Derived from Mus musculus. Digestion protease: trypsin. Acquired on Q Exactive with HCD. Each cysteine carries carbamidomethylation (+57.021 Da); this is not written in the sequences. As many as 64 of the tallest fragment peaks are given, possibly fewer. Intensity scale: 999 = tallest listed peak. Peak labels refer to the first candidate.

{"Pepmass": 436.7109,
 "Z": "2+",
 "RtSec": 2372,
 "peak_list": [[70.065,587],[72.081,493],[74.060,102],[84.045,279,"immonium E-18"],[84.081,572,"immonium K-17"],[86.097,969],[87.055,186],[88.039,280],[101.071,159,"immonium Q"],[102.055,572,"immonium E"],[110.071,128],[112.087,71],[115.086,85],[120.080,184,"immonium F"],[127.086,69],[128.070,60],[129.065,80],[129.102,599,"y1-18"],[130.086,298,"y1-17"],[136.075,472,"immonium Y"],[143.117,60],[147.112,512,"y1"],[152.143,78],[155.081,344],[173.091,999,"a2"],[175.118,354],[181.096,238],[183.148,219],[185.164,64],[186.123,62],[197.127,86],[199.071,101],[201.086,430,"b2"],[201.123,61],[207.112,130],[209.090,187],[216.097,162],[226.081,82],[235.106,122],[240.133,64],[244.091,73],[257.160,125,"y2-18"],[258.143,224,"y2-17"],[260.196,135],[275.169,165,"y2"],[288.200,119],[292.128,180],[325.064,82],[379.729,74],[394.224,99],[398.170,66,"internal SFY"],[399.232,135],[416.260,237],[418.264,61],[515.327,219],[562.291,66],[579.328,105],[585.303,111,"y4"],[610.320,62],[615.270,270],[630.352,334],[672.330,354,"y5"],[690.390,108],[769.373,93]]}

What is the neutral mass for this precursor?
871.407 Da, which is the difference m/z − 1.00728 multiplied by 2.

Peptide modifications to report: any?
No modification to report.

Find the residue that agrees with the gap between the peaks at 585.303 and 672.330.
It works out to 87.027, which fits serine (S) (residue mass 87.032).

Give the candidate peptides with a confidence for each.
AESFYQK 99%

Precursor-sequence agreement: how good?
We calculate m/z 436.7111, so the error is -0.4 ppm.

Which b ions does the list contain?
b2.

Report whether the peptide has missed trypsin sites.
Missed cleavages: none.